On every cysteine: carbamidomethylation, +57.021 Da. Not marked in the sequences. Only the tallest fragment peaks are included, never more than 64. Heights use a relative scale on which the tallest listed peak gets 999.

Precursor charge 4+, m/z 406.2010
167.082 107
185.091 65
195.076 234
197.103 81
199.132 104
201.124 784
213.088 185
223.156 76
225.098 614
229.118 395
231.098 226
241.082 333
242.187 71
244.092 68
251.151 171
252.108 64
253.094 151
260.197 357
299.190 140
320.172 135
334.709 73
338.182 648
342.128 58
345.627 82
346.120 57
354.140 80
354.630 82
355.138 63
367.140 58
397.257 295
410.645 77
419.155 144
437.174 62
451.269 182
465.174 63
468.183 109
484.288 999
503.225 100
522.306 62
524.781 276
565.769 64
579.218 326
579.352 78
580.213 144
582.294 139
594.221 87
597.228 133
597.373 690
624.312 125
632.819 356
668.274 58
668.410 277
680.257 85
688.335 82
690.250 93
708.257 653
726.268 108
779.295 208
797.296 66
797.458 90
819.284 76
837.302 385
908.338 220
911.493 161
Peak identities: internal SH-CO (197.103) | y3++ (199.132) | a2 (201.124) | internal ET-H2O (213.088) | internal HL-CO (223.156) | internal SH (225.098) | b2 (229.118) | internal ET (231.098) | y2-H2O (242.187) | internal NE (244.092) | internal HL (251.151) | internal HN (252.108) | internal DH (253.094) | y2 (260.197) | y5++ (299.190) | internal LSH-H2O (320.172) | y6++ (334.709) | internal LSH (338.182) | internal TDH (354.140) | internal DHN (367.140) | y3 (397.257) | internal LSHL (451.269) | internal TDHN (468.183) | y4 (484.288) | y9++ (524.781) | y10++ (582.294) | y5 (597.373) | y11++ (632.819) | y6 (668.410) | y12-H2O++ (688.335) | y7 (797.458) | y8 (911.493)
Shortlist:
#1 VEETDHNEALSHLK	near certain
Formula: C68H108N20O26
Monoisotopic mass: 1620.7744 Da
Bond coverage: 11 of 13
Organism: Ramazzottius varieornatus

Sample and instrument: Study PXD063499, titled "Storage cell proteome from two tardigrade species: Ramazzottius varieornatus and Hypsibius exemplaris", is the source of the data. The study's record names Ramazzottius varieornatus and Hypsibius exemplaris. Conditions of this sample: material: storage cells; treatment: starved 48 h. Proteins were subjected to digestion with trypsin. Data were collected with HCD fragmentation on Orbitrap Exploris 480.